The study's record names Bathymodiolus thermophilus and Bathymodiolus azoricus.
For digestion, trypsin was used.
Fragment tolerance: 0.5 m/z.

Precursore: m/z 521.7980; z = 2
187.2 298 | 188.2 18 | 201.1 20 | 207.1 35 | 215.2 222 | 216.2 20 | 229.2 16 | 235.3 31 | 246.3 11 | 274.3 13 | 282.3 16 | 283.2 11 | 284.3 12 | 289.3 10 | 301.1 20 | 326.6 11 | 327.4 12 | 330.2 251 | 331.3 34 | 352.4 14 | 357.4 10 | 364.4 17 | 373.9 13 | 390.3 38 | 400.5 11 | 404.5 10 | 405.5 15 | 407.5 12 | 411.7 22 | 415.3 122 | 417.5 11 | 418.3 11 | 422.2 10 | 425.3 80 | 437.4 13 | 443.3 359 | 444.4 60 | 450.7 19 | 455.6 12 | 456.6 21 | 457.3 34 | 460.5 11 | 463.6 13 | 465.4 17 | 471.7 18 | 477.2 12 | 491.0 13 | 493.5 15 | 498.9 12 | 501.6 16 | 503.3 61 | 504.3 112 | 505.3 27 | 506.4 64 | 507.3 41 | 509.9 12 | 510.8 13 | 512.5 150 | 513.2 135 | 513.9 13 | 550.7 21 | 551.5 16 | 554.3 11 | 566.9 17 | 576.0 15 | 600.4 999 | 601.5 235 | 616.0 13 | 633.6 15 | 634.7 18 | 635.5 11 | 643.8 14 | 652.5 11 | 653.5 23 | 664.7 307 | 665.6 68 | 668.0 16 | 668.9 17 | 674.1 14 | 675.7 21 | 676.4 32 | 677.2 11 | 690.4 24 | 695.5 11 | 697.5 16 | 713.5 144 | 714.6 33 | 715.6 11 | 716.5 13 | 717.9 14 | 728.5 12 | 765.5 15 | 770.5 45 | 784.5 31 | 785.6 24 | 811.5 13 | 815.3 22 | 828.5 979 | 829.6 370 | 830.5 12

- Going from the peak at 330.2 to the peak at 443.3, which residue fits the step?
  Gap 113.1: leucine or isoleucine (L/I), residue mass 113.1.

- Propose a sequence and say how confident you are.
  TIDLPLTNR, 99%

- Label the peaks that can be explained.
  390.3 y3, 503.3 y4, 600.4 y5, 713.5 y6, 828.5 y7, 215.2 b2, 330.2 b3, 443.3 b4, 653.5 b6, 425.3 b4-H2O, 187.2 a2, 444.4 b4 13C, 601.5 y5 13C, 714.6 y6 13C, 829.6 y7 13C

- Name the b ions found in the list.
  b2, b3, b4 and b6.

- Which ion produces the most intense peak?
  m/z 600.4, ion y5, the last 5 residues (PLTNR), charge 1+.

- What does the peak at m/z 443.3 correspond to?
  m/z 443.3 is assigned as b4, that is, the first 4 residues (TIDL), charge 1+.